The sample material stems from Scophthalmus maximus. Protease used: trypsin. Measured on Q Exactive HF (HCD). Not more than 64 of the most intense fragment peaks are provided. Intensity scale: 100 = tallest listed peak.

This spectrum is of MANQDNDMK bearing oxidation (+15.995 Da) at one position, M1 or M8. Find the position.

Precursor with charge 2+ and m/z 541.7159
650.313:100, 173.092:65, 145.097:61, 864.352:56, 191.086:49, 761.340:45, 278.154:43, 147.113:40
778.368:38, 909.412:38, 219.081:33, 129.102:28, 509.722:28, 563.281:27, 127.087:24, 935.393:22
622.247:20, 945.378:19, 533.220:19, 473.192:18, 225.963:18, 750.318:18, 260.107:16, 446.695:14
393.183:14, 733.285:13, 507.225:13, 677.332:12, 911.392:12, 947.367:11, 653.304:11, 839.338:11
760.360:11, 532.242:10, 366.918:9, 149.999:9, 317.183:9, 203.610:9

On the basis of b2 at 219.081, y2 at 278.154 and y7 at 864.352, the site that fits is M1, not M8. The site is M1: M(ox)ANQDNDMK.

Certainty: 99%
Assigned peaks: 864.352 = y7, 191.086 = a2, 278.154 = y2, 147.113 = y1, 219.081 = b2, 129.102 = y1-H2O, 509.722 = precursor-CH4SO(2+), 935.393 = y8, 622.247 = y5, 750.318 = y6, 393.183 = y3, 733.285 = y6-NH3, 507.225 = y4
Apparently also in the isolation window: TAMQSGGNSTK/2 at m/z 541.25, with 173.092 = b2, 563.281 = y6, 650.313 = y7, 778.368 = y8, 909.412 = y9